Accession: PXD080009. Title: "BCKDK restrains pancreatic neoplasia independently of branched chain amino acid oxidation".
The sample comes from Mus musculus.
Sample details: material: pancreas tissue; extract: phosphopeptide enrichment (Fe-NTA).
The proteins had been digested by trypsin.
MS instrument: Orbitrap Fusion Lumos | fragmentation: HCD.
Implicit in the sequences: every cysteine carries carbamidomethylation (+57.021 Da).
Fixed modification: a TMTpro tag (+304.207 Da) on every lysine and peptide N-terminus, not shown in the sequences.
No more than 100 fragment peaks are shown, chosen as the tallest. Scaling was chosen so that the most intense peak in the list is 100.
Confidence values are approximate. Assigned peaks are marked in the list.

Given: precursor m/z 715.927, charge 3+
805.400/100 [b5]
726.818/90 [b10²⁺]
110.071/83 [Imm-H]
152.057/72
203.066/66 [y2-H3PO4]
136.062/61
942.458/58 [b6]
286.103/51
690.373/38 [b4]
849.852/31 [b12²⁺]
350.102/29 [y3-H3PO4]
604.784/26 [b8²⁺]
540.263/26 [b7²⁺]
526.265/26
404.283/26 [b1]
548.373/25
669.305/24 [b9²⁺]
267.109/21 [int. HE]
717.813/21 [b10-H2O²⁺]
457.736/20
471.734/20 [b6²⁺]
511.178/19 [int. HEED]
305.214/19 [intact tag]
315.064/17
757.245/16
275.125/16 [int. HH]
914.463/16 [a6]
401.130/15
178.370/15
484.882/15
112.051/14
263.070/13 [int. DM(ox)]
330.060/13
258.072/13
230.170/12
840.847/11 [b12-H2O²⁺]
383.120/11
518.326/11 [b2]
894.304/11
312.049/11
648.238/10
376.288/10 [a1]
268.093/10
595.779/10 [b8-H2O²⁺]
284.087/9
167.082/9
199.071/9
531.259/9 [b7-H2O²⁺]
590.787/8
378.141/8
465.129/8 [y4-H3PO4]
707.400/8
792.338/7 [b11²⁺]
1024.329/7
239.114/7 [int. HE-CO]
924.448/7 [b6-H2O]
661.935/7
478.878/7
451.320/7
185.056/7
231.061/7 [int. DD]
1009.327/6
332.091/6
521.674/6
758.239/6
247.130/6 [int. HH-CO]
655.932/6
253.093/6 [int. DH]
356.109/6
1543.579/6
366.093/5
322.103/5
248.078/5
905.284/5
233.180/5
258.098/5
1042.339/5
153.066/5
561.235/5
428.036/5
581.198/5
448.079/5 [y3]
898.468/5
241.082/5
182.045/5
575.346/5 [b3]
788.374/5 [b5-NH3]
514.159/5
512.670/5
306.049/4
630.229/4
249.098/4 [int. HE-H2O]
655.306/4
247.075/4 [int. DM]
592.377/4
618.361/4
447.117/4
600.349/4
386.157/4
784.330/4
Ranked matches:
- VNGDDHHEEDMDM(ox)S(ph)D: 0.99
Chemical formula: C74[13C]7H122N21[15N]2O39PS2 | Theoretical neutral mass: 2144.7625 Da | Matched intensity: 56% | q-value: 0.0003 | From protein: Serine and arginine-rich splicing factor 11 (Srsf11, E9Q6E5) | Organism: Mus musculus | Precursor neutral mass: 2144.759 Da | Residues the ladder does not order: M13-D15